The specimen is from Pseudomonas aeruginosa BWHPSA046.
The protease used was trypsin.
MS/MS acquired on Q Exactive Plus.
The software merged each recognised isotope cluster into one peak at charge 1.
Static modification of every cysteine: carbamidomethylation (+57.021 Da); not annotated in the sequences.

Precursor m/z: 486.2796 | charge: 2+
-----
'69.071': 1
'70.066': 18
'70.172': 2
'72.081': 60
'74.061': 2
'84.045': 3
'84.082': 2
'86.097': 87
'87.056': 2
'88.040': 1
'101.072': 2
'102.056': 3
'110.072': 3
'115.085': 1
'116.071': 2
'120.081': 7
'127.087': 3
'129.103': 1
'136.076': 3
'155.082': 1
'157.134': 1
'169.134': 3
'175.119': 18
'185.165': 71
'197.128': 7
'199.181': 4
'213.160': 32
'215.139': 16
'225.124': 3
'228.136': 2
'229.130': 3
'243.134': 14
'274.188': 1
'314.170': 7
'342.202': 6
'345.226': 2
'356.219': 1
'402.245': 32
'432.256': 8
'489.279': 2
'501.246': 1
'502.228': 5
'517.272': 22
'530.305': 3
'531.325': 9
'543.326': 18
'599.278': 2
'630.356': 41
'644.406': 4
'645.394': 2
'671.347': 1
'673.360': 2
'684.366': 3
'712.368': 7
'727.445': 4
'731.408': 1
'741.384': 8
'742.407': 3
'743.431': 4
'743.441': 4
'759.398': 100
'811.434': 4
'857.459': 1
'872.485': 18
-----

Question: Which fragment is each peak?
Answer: {"175.119": "y1", "345.226": "y3", "402.245": "y4", "517.272": "y5", "630.356": "y6", "759.398": "y7", "872.485": "y8", "213.160": "b2", "342.202": "b3", "741.384": "y7-H2O", "185.165": "a2", "215.139": "int. LE-CO", "225.124": "int. LE-H2O", "228.136": "int. GGL", "243.134": "int. LE", "356.219": "int. LEL", "72.081": "imm V", "84.045": "imm E-H2O", "86.097": "imm L/I", "88.040": "imm D", "102.056": "imm E"}

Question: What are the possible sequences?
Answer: VLELDGGLR, probability 0.99

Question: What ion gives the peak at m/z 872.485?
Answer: The peak at m/z 872.485 is the ion y8, which here means the last 8 residues (LELDGGLR), charge 1+.

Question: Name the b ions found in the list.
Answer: b2 and b3.

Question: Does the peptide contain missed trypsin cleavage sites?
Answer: No missed sites.

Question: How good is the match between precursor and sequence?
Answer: The computed m/z is 486.2796; the error is therefore -0.1 ppm.